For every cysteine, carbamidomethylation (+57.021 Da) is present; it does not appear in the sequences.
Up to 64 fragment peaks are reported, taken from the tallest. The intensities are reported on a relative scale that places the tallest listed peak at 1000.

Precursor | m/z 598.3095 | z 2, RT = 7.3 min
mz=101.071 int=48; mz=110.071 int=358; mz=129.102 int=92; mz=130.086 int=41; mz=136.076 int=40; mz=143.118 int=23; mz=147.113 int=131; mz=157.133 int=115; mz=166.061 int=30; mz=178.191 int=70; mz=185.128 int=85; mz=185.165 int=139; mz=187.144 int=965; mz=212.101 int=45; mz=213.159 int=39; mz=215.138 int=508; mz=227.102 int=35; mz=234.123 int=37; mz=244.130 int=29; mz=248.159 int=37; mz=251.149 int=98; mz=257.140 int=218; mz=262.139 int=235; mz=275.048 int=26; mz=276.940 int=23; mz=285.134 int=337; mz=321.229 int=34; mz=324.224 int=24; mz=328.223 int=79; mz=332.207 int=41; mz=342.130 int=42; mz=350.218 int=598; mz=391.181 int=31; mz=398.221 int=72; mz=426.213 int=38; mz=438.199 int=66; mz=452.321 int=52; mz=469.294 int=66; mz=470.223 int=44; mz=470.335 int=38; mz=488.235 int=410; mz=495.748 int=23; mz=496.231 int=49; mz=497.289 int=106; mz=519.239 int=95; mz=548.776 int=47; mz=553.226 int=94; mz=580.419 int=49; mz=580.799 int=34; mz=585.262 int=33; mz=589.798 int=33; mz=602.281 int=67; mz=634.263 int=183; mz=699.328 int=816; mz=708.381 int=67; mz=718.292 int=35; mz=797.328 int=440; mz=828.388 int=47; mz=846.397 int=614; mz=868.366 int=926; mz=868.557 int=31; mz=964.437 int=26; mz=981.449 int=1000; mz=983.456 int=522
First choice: VLHFPNPEDK (confident, 99%)
Monoisotopic mass: 1194.6033 Da; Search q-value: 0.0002; Observed mass: 1194.604 Da
Peak identities: 110.071: imm. H | 129.102: y1-H2O | 130.086: y1-NH3 | 147.113: y1 | 185.165: a2 | 212.101: int. PN | 213.159: b2 | 227.102: int. PE | 244.130: y2-H2O | 251.149: int. LH | 257.140: int. HF-CO | 262.139: y2 | 285.134: int. HF | 332.207: b3-H2O | 342.130: int. PED | 350.218: b3 | 391.181: y3 | 438.199: int. PNPE | 469.294: a4 | 470.223: y4-H2O | 488.235: y4 | 496.231: int. HFPN | 497.289: b4 | 548.776: y9 2+ | 553.226: int. PNPED | 589.798: precursor-NH3 2+ | 602.281: y5 | 699.328: y6 | 708.381: b6 | 828.388: y7-H2O | 846.397: y7 | 983.456: y8

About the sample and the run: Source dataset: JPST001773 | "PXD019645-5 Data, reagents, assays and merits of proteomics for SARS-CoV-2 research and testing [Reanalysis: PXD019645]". The proteins underwent trypsin digestion. The mass spectrometer used for acquisition was Orbitrap Fusion Lumos.